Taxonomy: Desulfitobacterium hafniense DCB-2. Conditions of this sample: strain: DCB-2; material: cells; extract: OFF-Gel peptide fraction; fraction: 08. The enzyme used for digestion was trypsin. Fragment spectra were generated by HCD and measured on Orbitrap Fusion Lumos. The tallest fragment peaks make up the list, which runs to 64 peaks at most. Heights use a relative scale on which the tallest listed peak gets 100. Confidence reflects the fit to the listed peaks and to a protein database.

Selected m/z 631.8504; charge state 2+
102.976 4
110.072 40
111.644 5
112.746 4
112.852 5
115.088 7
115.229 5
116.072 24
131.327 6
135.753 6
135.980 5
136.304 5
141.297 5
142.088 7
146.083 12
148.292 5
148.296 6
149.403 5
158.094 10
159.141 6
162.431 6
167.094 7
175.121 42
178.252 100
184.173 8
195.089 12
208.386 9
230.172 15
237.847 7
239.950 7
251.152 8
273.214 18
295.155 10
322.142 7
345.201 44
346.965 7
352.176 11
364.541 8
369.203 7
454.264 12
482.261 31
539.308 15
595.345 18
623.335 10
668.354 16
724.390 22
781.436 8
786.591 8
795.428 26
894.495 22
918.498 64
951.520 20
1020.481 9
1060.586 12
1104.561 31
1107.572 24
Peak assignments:
- 175.121: y1
- 369.203: y3
- 539.308: y5
- 668.354: y6
- 781.436: y7
- 918.498: y8
- 345.201: b1
- 482.261: b2
- 595.345: b3
- 724.390: b4
- 795.428: b5
- 894.495: b6
- 951.520: b7
- 158.094: y1-NH3
- 295.155: y2-NH3
- 352.176: y3-NH3
- 454.264: a2
- 623.335: prec-NH3++
- 167.094: int. GH-CO
- 195.089: int. GH
- 251.152: int. HL
- 110.072: Imm-H
- 230.172: whole tag
Best match: (+229.16)-DHLEAVGHR (99%)
Calculated mass: 1261.6730 Da
Precursor mass error: +10.5 ppm
Species: Desulfitobacterium hafniense
Observed mass: 1261.686 Da
Order taken from the database: none